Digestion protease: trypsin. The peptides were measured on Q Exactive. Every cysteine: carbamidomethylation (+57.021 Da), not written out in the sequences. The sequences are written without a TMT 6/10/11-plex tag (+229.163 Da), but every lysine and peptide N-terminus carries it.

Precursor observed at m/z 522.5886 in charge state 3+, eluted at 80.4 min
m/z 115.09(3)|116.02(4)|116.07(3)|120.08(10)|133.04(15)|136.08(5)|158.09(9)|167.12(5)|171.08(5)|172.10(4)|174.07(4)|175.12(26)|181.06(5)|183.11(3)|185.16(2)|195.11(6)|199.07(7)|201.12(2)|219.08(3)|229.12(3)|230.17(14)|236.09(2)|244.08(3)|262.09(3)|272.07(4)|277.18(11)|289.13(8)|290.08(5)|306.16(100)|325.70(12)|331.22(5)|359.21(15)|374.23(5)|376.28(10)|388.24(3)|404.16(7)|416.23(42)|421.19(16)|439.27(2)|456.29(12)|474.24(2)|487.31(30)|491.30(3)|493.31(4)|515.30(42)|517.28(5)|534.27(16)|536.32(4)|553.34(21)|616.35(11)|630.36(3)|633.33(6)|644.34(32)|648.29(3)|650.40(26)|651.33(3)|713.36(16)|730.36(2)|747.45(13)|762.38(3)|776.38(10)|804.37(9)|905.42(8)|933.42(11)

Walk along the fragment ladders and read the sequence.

The neutral mass is 1564.744 Da for the 3+ precursor at m/z 522.5886.

With water plus a proton (19.018) as the starting point, the y ladder from the C-terminus reads:
y1 175.12: +156.10 = R
y2 306.16: +131.04 = M
y3 421.19: +115.03 = a mass that would fit D
y4 534.27: +113.08 = L/I
y5 633.33: +99.06 = V
y6 762.38: +129.05 = E
Whole peptide (MH+) minus the last y ion: 803.37 = a stretch that the mass alone does not identify

The b-ion series, read from the N-terminus, with a start of 1.007 (one proton):
b1 359.21: +358.20 = E with the terminal +229.16
b2 416.23: +57.02 = G
b3 515.30: +99.07 = V
b4 644.34: +129.04 = E
b5 804.37: +160.03 = C(+57.02)
b6 933.42: +129.05 = E

So far the sequence reads EGVECEVL<115.03>MR, with masses in place of the unread parts. Each L may be isoleucine.

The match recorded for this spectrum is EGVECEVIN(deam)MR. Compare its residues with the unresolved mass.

N(deam) accounts for the 115.03 gap (calc. 115.027).
Total: 1564.743 Da calculated, 1564.744 Da from the precursor.

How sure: secure
Annotated peaks: 175.12 = y1 +R; 306.16 = y2 +M; 421.19 = y3 +N(deam); 534.27 = y4 +I; 633.33 = y5 +V; 762.38 = y6 +E; 359.21 = b1 +E; 416.23 = b2 +G; 515.30 = b3 +V; 644.34 = b4 +E; 804.37 = b5 +C; 933.42 = b6 +E; 158.09 = y1-NH3; 289.13 = y2-NH3; 404.16 = y3-NH3; 331.22 = a1; 388.24 = a2; 487.31 = a3; 616.35 = a4; 776.38 = a5; 905.42 = a6; 201.12 = VE-CO internal; 229.12 = VE internal; 262.09 = EC-CO internal; 272.07 = EC-H2O internal; 290.08 = EC internal; 133.04 = Imm-C(cam); 230.17 = tag ion